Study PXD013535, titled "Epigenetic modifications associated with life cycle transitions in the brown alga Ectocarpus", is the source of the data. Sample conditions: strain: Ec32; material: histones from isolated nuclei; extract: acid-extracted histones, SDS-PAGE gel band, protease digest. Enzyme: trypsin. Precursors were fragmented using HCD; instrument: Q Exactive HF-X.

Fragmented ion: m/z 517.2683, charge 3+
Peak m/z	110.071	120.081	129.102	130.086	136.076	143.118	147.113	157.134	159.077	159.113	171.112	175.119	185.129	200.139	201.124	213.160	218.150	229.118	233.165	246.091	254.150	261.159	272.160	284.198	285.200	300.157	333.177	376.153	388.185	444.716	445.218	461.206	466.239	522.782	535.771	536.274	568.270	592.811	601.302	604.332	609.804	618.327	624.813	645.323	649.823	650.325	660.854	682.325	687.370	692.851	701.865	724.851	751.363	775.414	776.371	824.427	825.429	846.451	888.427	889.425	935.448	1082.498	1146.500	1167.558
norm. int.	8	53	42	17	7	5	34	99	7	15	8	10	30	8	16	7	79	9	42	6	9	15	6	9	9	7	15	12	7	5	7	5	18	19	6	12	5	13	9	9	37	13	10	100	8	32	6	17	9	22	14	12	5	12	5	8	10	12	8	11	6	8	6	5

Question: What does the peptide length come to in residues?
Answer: Peptide length = 14 residues.

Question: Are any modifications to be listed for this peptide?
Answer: Yes. Mods: propionamide on C4.

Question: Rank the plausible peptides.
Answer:
#1 FLAC[Propionamide]ISSRPGQSGR (fairly confident, 90%)

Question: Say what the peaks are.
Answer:
175.119 y1
601.302 y6
466.239 y9²⁺
522.782 y10²⁺
609.804 y11²⁺
645.323 y12²⁺
701.865 y13²⁺
261.159 b2
233.165 a2
120.081 imm F

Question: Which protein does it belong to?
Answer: 40S ribosomal protein S8 (Esi_0108_0022, D7FHG3), residues 169 to 182.

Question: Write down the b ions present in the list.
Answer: b2.

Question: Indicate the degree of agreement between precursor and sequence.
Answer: The expected m/z is 517.2683, making the error 0.0 ppm.